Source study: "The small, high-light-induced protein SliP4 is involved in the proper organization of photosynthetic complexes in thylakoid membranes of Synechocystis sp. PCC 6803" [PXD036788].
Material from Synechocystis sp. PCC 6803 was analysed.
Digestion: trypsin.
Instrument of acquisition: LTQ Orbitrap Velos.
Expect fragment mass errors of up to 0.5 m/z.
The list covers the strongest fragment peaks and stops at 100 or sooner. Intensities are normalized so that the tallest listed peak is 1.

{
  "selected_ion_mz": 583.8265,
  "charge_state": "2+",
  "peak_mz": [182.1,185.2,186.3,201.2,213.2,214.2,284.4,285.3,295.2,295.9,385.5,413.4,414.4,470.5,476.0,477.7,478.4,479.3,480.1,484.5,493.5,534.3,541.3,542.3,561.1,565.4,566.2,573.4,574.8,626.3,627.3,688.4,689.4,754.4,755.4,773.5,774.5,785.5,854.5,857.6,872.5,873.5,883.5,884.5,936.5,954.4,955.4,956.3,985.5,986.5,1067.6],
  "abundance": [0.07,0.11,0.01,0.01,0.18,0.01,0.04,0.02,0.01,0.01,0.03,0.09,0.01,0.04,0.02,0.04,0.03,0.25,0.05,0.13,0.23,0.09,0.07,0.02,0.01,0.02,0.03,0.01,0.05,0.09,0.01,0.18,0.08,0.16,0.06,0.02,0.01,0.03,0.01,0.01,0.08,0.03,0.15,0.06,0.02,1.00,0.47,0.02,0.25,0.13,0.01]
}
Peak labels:
182.1 → y1 +Y
295.2 → y2 +L
479.3 → y4 +PS
626.3 → y5 +F
754.4 → y6 +K
883.5 → y7 +E
954.4 → y8 +A
477.7 → y8++
534.3 → y9++ +L
213.2 → b2 +VL
284.4 → b3 +A
413.4 → b4 +E
541.3 → b5 +K
688.4 → b6 +F
785.5 → b7 +P
872.5 → b8 +S
985.5 → b9 +L
493.5 → b9++
936.5 → y8-H2O
854.5 → b8-H2O
185.2 → a2
574.8 → parent-H2O++
414.4 → b4 iso1
480.1 → y4 iso1
542.3 → b5 iso1
627.3 → y5 iso1
689.4 → b6 iso1
755.4 → y6 iso1
873.5 → b8 iso1
884.5 → y7 iso1
955.4 → y8 iso1
986.5 → b9 iso1
Leading candidate: VLAEKFPSLY
Est. probability: 99%
Alternatives: none found
Precursor mass error: +0.1 ppm; Explained intensity: 90%; Source protein: NAD(P)H-quinone oxidoreductase chain 5 (ndhF, Q55429); Species: Synechocystis sp.; Precursor neutral mass: 1165.638 Da; Order not shown by the fragments: none